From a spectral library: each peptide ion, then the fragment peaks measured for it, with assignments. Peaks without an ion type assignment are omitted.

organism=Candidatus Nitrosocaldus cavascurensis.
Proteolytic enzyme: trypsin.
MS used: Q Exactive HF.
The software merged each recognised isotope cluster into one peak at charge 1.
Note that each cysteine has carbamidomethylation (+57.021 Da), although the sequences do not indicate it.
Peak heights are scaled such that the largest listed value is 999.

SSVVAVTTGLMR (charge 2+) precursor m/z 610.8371
848.464 / 999 y8
777.428 / 579 y7
678.360 / 575 y6
256.129 / 545 b3-H2O
947.532 / 544 y9
274.139 / 343 b3
86.097 / 214 immonium L/I
577.311 / 162 y5
476.264 / 118 y4
373.207 / 111 b4
175.071 / 93 b2
175.119 / 88 y1
426.234 / 83 b5-H2O
444.245 / 76 b5
171.149 / 68 int. VV-CO
171.113 / 65 int. VA
199.144 / 48 int. VV
143.118 / 44 int. VA-CO
270.181 / 44 int. VVA
345.211 / 40 a4
1046.602 / 39 y10
355.196 / 37 b4-H2O
Estimated confidence: 0.99